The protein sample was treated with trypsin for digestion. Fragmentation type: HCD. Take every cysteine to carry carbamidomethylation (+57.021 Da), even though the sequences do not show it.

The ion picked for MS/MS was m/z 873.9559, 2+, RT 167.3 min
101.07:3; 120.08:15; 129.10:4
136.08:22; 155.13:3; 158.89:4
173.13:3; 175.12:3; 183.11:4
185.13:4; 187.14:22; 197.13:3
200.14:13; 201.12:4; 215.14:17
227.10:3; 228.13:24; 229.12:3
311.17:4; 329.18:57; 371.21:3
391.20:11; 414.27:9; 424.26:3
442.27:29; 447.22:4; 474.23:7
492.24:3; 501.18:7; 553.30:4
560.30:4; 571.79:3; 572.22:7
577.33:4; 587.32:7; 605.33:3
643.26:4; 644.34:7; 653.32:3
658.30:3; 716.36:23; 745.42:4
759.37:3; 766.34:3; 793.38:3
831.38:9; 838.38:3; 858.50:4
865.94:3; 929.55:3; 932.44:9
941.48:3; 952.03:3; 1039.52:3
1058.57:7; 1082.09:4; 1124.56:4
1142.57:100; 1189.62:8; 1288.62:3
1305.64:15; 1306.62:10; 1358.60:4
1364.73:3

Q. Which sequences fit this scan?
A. TINLYPLTN[+0.9840]YTFGTK
ID confidence: almost certain, 99%

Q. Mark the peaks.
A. 553.30 (y5) | 716.36 (y6) | 831.38 (y7) | 932.44 (y8) | 1142.57 (y10) | 571.79 (y10^2+) | 1305.64 (y11) | 653.32 (y11^2+) | 215.14 (b2) | 329.18 (b3) | 442.27 (b4) | 605.33 (b5) | 129.10 (y1-H2O) | 1124.56 (y10-H2O) | 1288.62 (y11-NH3) | 197.13 (b2-H2O) | 311.17 (b3-H2O) | 424.26 (b4-H2O) | 587.32 (b5-H2O) | 187.14 (a2) | 414.27 (a4) | 577.33 (a5) | 200.14 (int. IN-CO) | 228.13 (int. IN) | 391.20 (int. NLY) | 120.08 (F immonium) | 136.08 (Y immonium)